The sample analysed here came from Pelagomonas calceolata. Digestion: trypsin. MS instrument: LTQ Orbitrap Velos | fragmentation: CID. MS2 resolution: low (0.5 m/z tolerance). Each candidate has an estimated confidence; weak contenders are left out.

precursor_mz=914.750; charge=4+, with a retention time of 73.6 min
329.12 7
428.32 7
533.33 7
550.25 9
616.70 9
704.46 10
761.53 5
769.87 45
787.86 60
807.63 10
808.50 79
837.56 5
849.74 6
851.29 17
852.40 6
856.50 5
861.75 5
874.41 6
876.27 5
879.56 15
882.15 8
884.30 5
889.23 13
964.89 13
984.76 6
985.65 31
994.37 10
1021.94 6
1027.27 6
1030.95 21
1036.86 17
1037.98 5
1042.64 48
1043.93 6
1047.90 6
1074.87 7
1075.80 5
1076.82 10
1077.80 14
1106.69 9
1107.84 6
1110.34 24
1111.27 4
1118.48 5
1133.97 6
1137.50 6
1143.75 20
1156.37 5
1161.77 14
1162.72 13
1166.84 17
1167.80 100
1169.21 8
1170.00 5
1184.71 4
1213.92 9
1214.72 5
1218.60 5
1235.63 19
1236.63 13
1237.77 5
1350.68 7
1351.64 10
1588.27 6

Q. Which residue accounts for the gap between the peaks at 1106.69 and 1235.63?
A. A gap of 128.94 fits glutamate (E), residue mass 129.04.

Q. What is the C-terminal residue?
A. Arginine [R].

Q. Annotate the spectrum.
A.
550.25: y4
879.56: y7 +NSQ
1106.69: y9 +NI
1235.63: y10 +E
1350.68: y11 +D
1156.37: y17^2+
1184.71: y18^2+ +G
1110.34: y25^3+
329.12: b1 +[+229.1629]-V
428.32: b2 +V
704.46: b4 +FE
761.53: b5 +G
874.41: b6 +L
616.70: b7^2+ +K[+229.1629]
787.86: b11^2+
769.87: b15^3+
851.29: b17^3+ +DE
889.23: b18^3+ +N
964.89: b20^3+ +IN
1161.77: b25^3+
533.33: y4-17
1218.60: y10-17
856.50: b6-18
1107.84: y9 iso1
1236.63: y10 iso1

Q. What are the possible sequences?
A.
- [+229.1629]-VVFEGLK[+229.1629]GGLDFLK[+229.1629]DDENINSQPFMR [secure, 99%]

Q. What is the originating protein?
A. Ribulose bisphosphate carboxylase large chain (PCAL00307_LOCUS749, A0A7S3ZJL7), residues 192 to 217; it is shared, with other genes numbering 1.

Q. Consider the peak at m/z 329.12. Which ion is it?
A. The peak at m/z 329.12 belongs to b1, i.e. the first residue (V), charge 1+.

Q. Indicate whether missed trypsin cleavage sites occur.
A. Number missed: 2, directly after K7 and K14.

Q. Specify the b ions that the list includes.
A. b1, b2, b4, b5, b6, b7, b11, b15, b17, b18, b20 and b25.